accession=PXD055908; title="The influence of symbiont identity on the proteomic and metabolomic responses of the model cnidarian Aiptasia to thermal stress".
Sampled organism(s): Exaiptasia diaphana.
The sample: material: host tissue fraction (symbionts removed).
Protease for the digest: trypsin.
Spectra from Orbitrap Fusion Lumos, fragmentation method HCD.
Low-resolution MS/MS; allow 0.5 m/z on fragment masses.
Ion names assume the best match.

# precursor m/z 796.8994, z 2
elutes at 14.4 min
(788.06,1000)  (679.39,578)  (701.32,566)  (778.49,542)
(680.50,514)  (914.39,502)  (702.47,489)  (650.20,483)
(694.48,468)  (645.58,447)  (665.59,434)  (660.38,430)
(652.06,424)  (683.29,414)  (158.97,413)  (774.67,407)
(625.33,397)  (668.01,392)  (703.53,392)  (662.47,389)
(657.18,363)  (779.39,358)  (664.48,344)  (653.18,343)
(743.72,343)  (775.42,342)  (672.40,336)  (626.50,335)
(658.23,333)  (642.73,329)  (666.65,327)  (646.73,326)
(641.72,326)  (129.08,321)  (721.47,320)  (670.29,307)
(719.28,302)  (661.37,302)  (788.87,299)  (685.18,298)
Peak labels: precursor-H2O 2+ at 788.06, y6 at 679.39, b7 at 701.32, y7 at 778.49, b10 at 914.39, b7-H2O at 683.29, y1-H2O at 129.08
First choice: TSRPATSGGVSQSTEK, probability 0.90
Share of listed intensity explained: 24%; Backbone bonds with an ion: 3 of 15; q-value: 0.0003; Residues whose order the peaks leave open: T1-S7, S11-K16